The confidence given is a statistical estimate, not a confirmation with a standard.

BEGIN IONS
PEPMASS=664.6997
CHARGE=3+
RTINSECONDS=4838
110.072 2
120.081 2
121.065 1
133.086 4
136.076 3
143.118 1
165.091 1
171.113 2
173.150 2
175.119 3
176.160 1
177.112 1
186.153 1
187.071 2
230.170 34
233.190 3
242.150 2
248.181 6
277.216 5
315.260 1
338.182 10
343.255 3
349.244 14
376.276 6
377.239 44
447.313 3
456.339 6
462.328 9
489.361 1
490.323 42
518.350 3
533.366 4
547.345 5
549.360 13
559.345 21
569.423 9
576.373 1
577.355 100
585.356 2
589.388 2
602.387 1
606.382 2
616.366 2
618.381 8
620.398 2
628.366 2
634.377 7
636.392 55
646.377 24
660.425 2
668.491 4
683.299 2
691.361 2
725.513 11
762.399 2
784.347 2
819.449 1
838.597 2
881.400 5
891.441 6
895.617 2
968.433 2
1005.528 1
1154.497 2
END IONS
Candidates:
#1 (tmt)-LILVGLGESPTTEDYR - fairly high, 90%
Modified residues: a TMT 6/10/11-plex tag on the N-terminus
Precursor mass error: -0.3 ppm
Share of listed intensity explained: 19%
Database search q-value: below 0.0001
Precursor neutral mass: 1991.077 Da
Fragment assignments: imm(Y) at 136.076, y1 at 175.119, intact tag at 230.170, a1 at 315.260, y2 at 338.182, b1 at 343.255, b2 at 456.339, b3 at 569.423, b4 at 668.491, y5 at 683.299, b5 at 725.513, y6 at 784.347, b6 at 838.597, y7 at 881.400, b7 at 895.617, y8 at 968.433, y10 at 1154.497

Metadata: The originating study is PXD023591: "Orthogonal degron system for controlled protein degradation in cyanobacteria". The analysed material came from Synechococcus elongatus PCC 7942 = FACHB-805. The sample: strain: PCC 7942; method: TMT labelling, nanoLC-MS/MS Q Exactive HF-X, HCD DDA; mixed conditions: uninduced, 2 h induced, 4 h induced degron system (3 replicates each). Protein digestion was performed with trypsin.